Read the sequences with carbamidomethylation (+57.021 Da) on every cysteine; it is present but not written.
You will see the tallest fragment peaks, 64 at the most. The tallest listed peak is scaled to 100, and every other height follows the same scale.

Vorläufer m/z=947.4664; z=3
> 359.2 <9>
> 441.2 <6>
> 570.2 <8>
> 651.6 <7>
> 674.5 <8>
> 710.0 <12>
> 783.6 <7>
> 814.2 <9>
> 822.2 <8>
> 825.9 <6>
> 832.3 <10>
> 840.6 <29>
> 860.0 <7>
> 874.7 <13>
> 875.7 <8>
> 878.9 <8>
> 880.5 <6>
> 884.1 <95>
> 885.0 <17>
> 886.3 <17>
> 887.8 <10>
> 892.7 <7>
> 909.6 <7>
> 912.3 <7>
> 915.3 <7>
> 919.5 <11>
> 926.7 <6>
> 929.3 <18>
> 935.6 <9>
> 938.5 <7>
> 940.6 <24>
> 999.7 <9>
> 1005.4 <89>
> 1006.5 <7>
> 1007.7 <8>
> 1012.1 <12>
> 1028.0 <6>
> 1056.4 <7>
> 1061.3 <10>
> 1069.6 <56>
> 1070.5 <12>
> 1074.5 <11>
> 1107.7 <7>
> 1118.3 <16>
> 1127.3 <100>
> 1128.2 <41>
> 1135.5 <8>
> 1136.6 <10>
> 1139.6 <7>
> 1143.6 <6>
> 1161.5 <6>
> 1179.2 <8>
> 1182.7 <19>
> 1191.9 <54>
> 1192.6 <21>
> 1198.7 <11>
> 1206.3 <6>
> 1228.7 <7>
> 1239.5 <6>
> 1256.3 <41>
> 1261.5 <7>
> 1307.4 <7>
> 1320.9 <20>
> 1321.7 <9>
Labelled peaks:
359.2,y3+
441.2,b4-H2O+
570.2,b5-H2O+
674.5,y12++
710.0,y13++
814.2,b7-H2O+
832.3,b7+
840.6,y15++
884.1,y16++
887.8,y8+
940.6,y17++ or y9-H2O+
1005.4,y18++
1012.1,b18-H2O++
1056.4,b9-H2O+
1069.6,y19++
1074.5,b9+
1118.3,y20-H2O++
1127.3,y20++
1143.6,b10-H2O+
1161.5,b10+
1182.7,y21-H2O++
1191.9,y21++
1256.3,y22++
1320.9,y23++
Proposed sequence: EAEEEDEELSNFAYLLASKLSLSPR [99%]
Mods: none; Molecular formula: C124H194N30O46; Error: +0.4 ppm; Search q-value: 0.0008; Measured neutral mass: 2839.377 Da

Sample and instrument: Synthetic tryptic peptide pools, 1 h LC gradient, Orbitrap Fusion Lumos, DDA with HCD, ion trap CID, ETD fragmentation methods. Conditions of this sample: run type: standard; material: synthetic tryptic peptide pool. The fragments were produced by CID. Low-resolution MS/MS; allow 0.5 m/z on fragment masses. Source: synthetic peptides.